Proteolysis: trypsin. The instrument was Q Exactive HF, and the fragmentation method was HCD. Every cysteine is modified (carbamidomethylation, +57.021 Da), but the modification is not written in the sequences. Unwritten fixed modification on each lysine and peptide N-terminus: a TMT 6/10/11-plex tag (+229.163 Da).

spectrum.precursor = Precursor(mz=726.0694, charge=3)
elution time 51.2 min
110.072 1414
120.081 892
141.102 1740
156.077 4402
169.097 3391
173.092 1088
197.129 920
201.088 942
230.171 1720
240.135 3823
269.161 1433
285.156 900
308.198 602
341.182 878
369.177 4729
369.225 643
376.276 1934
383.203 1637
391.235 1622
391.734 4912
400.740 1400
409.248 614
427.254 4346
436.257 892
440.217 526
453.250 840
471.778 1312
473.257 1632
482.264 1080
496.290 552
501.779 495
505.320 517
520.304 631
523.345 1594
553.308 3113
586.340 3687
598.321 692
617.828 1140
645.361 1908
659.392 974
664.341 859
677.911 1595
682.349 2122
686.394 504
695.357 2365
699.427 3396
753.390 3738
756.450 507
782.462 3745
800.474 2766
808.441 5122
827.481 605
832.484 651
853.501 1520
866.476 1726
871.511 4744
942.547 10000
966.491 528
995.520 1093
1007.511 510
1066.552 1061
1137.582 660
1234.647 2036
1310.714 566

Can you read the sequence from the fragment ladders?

From precursor m/z 726.0694 and charge 3+, the neutral mass comes to 2175.186 Da.

The y ions, taken from the C-terminus, build up from water plus a proton (19.018):
y1 156.077: +137.059 = H
y2 269.161: +113.084 = L/I
y3 383.203: +114.042 = N
y4 496.290: +113.087 = L/I
y5 553.308: +57.018 = G
y6 682.349: +129.041 = E
y7 753.390: +71.041 = A
y8 866.476: +113.086 = L/I
y9 995.520: +129.044 = E
y10 1066.552: +71.032 = A
y11 1137.582: +71.030 = A
y12 1234.647: +97.065 = P
Between the last y ion and the whole peptide (MH+): 941.55 = a gap, left open

Beginning at a proton (1.007), read the b ions from the N-terminus:
b2 473.257: +472.250 = a mass that would fit D + Q, or E + N, or G + W, after taking off the terminal +229.16
b3 586.340: +113.083 = L/I
b4 699.427: +113.087 = L/I
b5 800.474: +101.047 = T
b6 871.511: +71.037 = A
b7 942.547: +71.036 = A
b? 1310.714: +368.167 = a gap, left open

The steps fix (472.250 Da)LLTAAPAAELAEGLNLH, where a mass stands for residues that they leave open. I and L are not distinguished.

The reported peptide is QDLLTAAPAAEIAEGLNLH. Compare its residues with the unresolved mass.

The gap of 472.250 is [+229.1629]-QD, calculated 472.248.
Peptide mass: 2175.174 Da (calculated).

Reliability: secure, 99%
Assigned peaks:
y_1: 156.077
y_2: 269.161
y_3: 383.203
y_4: 496.290
y_5: 553.308
y_6: 682.349
y_7: 753.390
y_8: 866.476
y_9: 995.520
y_10: 1066.552
y_11: 1137.582
y_12: 1234.647
y_12(2+): 617.828
b_2: 473.257
b_3: 586.340
b_4: 699.427
b_5: 800.474
b_6: 871.511
b_7: 942.547
b_11: 1310.714
y_4-NH3(2+): 240.135
y_6-H2O: 664.341
b_5-H2O: 782.462
b_6-H2O: 853.501
int. AP-CO: 141.102
int. AP: 169.097
int. TA: 173.092
int. AE: 201.088
int. GLN: 285.156
int. TAAP: 341.182
int. PAAE: 369.177
int. PAAEI: 482.264
H immonium: 110.072
whole tag: 230.171